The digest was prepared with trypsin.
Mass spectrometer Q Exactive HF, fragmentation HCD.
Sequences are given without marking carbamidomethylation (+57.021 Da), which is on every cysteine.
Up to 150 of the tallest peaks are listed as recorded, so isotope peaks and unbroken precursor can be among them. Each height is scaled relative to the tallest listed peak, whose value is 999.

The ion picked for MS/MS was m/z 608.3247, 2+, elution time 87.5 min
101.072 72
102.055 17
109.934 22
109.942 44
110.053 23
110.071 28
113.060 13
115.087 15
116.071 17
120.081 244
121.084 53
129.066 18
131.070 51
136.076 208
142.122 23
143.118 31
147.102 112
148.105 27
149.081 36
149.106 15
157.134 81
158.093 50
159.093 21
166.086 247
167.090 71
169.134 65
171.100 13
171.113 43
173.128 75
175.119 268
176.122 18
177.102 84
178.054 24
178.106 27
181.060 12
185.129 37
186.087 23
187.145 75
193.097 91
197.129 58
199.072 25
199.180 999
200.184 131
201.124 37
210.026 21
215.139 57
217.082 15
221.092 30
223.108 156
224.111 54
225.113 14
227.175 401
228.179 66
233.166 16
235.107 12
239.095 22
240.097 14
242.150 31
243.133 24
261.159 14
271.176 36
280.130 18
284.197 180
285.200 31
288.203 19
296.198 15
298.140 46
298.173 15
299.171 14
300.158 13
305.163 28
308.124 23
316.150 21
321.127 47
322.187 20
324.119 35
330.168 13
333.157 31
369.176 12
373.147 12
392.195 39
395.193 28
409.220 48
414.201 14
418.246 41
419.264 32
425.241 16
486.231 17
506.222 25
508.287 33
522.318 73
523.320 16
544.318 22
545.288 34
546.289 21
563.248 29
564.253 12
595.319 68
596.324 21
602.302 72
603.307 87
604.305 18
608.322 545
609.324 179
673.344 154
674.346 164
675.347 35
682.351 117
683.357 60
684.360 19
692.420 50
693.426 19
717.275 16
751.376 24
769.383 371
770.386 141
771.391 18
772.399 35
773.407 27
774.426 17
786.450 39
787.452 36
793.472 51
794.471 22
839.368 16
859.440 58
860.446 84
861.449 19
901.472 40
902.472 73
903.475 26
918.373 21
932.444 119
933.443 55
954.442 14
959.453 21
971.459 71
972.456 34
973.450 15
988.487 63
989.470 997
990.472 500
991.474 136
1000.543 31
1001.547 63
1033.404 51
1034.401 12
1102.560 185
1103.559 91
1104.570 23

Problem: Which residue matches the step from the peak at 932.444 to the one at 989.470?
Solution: The spacing comes out at 57.026. That corresponds to glycine (G), residue mass 57.021.

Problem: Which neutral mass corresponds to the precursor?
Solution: 1214.635 Da, i.e. (m/z − 1.00728) × 2.

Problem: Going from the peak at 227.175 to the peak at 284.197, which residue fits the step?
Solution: The residue mass of glycine (G) is 57.021, which matches the gap of 57.022.

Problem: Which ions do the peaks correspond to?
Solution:
175.119: y1
322.187: y2
409.220: y3
508.287: y4
595.319: y5
682.351: y6
769.383: y7
932.444: y8
989.470: y9
1102.560: y10
227.175: b2
284.197: b3
158.093: y1-NH3
305.163: y2-NH3
392.195: y3-NH3
751.376: y7-H2O
971.459: y9-H2O
486.231: y9-H2O^2
199.180: a2
608.322: precursor^2
143.118: int. LG-CO
171.113: int. LG
193.097: int. GY-CO
221.092: int. GY
235.107: int. SF
308.124: int. GYS
120.081: immonium F
136.076: immonium Y
121.084: immonium F iso1
176.122: y1 iso1
200.184: a2 iso1
228.179: b2 iso1
285.200: b3 iso1
596.324: y5 iso1
683.357: y6 iso1
684.360: y6 iso2
770.386: y7 iso1
771.391: y7 iso2
933.443: y8 iso1
972.456: y9-H2O iso1
990.472: y9 iso1
991.474: y9 iso2
1103.559: y10 iso1
1104.570: y10 iso2

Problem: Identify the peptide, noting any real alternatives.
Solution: ILGYSSSVSFR [0.99]

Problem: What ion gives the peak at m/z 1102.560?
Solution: The peak at m/z 1102.560 is the ion y10, which here means the last 10 residues (LGYSSSVSFR), charge 1+.

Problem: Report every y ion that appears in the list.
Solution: y1, y2, y3, y4, y5, y6, y7, y8, y9 and y10.